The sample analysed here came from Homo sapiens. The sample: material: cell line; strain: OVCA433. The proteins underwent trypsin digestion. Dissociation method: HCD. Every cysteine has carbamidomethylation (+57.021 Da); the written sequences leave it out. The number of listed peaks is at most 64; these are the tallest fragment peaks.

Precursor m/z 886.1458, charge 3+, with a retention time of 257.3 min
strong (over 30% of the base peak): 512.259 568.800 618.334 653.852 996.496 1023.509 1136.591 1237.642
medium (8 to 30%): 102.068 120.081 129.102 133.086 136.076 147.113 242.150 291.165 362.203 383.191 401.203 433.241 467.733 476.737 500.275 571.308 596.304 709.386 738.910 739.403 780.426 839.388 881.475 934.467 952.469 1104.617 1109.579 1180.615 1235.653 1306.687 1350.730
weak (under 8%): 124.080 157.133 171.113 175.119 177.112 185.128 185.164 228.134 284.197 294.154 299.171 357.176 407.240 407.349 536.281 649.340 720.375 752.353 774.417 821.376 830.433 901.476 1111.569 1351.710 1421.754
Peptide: [Carbamyl]-LHLETDSLALVALGALDTALYAAGSK
Match confidence: 99%
Chemical formula: C118H194N30O39 | Monoisotopic mass: 2655.4119 Da | Precursor error: +1.4 ppm | Share of listed intensity explained: 83% | Observed mass: 2655.416 Da | Stretches of unproven order: L1-H2, T5-D6, G24-S25
Fragment assignments: y1 +K (147.113), y3 +GS (291.165), y4 +A (362.203), y5 +A (433.241), y6 +Y (596.304), y7 +L (709.386), y8 +A (780.426), y9 +T (881.475), y10 +D (996.496), y11 +L (1109.579), y12 +A (1180.615), y13 +G (1237.642), y14 +L (1350.730), y15 +A (1421.754), b2 +[Carbamyl]-LH (294.154), b3 +L (407.240), b4 +E (536.281), b6 +TD (752.353), b7 +S (839.388), b8 +L (952.469), b8++ (476.737), b9 +A (1023.509), b9++ (512.259), b10 +L (1136.591), b10++ (568.800), b11 +V (1235.653), b11++ (618.334), b12 +A (1306.687), b12++ (653.852), b14++ +LG (738.910), b15++ +A (774.417), b7-H2O (821.376), b8-H2O (934.467), b8-H2O++ (467.733), a1 (129.102), LA-CO internal (157.133), VA internal (171.113), LA internal (185.128), ALG internal (242.150), ALV internal (284.197), GALD internal (357.176), ALDT internal (401.203), Imm-Y (136.076)